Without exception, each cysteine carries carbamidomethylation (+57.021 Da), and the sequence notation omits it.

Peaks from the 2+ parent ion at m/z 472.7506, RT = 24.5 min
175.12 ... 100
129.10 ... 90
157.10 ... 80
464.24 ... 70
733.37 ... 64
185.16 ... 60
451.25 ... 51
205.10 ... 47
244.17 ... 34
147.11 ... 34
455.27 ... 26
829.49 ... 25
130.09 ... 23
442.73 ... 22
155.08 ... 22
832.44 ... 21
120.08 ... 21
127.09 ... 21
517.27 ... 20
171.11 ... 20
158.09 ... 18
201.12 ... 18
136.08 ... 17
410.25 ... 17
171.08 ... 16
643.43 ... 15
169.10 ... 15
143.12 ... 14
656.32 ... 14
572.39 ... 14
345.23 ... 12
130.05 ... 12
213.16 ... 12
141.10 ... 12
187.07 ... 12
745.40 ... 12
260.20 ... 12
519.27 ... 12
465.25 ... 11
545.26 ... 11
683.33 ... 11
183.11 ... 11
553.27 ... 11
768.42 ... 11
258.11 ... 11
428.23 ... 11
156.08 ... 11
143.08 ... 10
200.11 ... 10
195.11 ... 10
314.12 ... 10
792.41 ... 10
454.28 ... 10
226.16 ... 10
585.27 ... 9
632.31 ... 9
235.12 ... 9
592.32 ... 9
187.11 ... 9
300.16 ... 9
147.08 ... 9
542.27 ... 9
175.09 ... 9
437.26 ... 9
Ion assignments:
175.12 y1 +R
517.27 y4 +NVE
632.31 y5 +D
745.40 y6 +L
428.23 b3 +(+43.01)-RLD
542.27 b4 +N
158.09 y1-NH3
464.24 precursor-NH3^2
Leading candidate: (+43.01)-RLDNVER (0.80)
Neutral mass: 943.487 Da

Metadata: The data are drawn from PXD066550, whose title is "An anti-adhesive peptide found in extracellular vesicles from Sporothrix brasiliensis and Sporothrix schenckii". organism=Sporothrix sp. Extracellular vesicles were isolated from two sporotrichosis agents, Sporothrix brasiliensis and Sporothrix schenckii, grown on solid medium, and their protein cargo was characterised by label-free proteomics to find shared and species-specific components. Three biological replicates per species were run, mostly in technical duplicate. Digestion: trypsin. Instrument used: Orbitrap Exploris 480. Fragmentation used: HCD.